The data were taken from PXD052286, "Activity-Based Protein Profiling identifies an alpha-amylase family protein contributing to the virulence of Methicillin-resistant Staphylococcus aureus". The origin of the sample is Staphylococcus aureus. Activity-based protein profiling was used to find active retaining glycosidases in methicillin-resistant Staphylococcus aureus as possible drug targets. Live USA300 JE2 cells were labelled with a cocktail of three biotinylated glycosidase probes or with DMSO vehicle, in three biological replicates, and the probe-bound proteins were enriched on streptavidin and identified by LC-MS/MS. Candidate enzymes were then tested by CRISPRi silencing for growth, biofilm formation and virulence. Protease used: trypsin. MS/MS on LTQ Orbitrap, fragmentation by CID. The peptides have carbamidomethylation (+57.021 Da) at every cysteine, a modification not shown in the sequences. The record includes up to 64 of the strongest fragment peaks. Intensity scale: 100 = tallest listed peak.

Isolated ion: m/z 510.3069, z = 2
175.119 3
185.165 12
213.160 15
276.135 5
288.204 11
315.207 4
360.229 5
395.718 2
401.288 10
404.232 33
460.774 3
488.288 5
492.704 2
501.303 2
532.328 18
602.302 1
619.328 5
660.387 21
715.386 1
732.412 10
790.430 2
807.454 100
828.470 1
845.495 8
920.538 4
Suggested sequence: VLFQMLLR (confidence 0.99)
Modifications: none; Monoisotopic mass: 1018.5998 Da; Precursor error: -0.5 ppm; Matched intensity: 98%; Source protein: Pyruvate carboxylase (pycA, A0A0H3JRU9)
Fragment matches: y1 +R 175.119, y2 +L 288.204, y3 +L 401.288, y4 +M 532.328, y5 +Q 660.387, y6 +F 807.454, y6^2 404.232, y7 +L 920.538, y7^2 460.774, b2 +VL 213.160, b3 +F 360.229, b4 +Q 488.288, b5 +M 619.328, b6 +L 732.412, b7 +L 845.495, y6-NH3 790.430, y6-NH3^2 395.718, b5-NH3 602.302, b6-NH3 715.386, b7-NH3 828.470, a2 185.165, parent-H2O^2 501.303, internal FQ 276.135